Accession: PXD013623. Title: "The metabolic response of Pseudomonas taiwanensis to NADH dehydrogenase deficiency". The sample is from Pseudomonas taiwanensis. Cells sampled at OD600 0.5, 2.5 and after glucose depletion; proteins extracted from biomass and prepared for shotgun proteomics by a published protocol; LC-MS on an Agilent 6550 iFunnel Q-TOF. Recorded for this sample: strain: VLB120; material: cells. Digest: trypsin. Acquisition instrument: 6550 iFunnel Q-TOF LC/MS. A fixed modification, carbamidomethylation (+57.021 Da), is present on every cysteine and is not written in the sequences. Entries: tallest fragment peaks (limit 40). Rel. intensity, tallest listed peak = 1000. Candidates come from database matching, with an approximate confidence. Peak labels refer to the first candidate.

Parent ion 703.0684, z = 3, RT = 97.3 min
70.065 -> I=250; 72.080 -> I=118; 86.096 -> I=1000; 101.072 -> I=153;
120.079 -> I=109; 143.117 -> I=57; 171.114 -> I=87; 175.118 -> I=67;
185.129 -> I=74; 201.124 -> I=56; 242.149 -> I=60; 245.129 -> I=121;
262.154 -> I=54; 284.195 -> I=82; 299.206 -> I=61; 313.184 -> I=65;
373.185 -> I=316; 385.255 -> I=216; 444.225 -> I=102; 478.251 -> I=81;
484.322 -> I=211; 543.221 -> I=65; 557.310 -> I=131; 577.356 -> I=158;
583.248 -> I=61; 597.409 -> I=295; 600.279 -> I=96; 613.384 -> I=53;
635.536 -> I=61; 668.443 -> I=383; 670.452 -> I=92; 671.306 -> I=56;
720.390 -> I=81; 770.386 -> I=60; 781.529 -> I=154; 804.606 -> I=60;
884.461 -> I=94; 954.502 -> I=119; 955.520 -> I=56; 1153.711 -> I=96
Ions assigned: imm(P) = 70.065; imm(V) = 72.080; imm(L/I) = 86.096; imm(Q) = 101.072; imm(F) = 120.079; a2 = 143.117; b2 = 171.114; y1 = 175.118; int AL = 185.129; int QI = 242.149; int PF = 245.129; b3 = 284.195; y5 2+ = 299.206; int QIA = 313.184; int PFQ = 373.185; y3 = 385.255; int APFQ = 444.225; y4 = 484.322; int PFQIA = 557.310; y10 2+ = 577.356; y5 = 597.409; y6 = 668.443; b7 = 770.386; y7 = 781.529; b9 = 954.502; y10 = 1153.711
Proposed peptides:
* GIIWNDALAPFQIALVPLR	0.99
PTMs: none
Calculated monoisotopic mass: 2106.1990 Da
Precursor mass error: -7.4 ppm
Bond coverage: 10 of 18
Protein: Proline--tRNA ligase (proS, A0A7L9GGE4)
Location: 462-480
Species: Pseudomonas taiwanensis
Neutral mass: 2106.183 Da